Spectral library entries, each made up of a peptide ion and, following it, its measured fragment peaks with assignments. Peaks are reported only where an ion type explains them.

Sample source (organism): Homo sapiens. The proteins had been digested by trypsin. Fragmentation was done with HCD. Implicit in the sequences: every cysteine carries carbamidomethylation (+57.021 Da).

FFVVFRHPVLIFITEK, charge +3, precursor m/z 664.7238
147.113  380 (y1)
169.134  186 (internal PV-CO)
197.129  167 (internal PV)
267.149  1000 (a2)
295.144  622 (b2)
377.201  375 (y3)
394.214  95 (b3)
565.319  278 (b9^2)
621.857  306 (b10^2)
637.359  379 (y5)
678.399  159 (b11^2)
678.907  176 (b11^2 isotope)
750.438  420 (y6)
796.452  245 (b6)
799.978  447 (y13^2)
849.516  583 (y14^2)
850.011  701 (b14-H2O^2)
863.527  630 (y7)
923.045  157 (y15^2)
933.510  583 (b7)
1059.653  90 (y9)
Assignment confidence: 99%

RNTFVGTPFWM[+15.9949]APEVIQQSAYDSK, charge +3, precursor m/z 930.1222
129.102  136 (y1-H2O)
136.076  173 (imm Y)
159.092  769 (imm W)
199.108  145 (internal TP)
227.103  390 (internal PE)
234.145  356 (y2)
326.171  355 (internal PEV)
334.122  140 (internal WM[+15.9949])
349.172  238 (y3)
431.208  165 (internal PFW)
512.235  254 (y4)
519.268  138 (b4)
578.242  163 (internal PFWM[+15.9949])
583.272  182 (y5)
590.341  137 (a5)
603.807  152 (b10^2)
618.336  394 (b5)
649.280  145 (internal PFWM[+15.9949]A)
670.304  386 (y6)
677.324  220 (b11^2)
682.838  285 (y12^2)
748.410  246 (a7)
758.395  206 (b7-H2O)
776.405  1000 (b7)
781.335  137 (y7-NH3)
798.363  238 (y7)
909.396  228 (y8-NH3)
926.421  346 (y8)
992.531  283 (a9)
1020.526  896 (b9)
1039.505  465 (y9)
1138.574  237 (y10)
1206.606  243 (b10)
1353.638  141 (b11)
1364.669  992 (y12)
1396.683  156 (a12)
1424.677  277 (b12)
1435.706  295 (y13)
Assignment confidence: 99%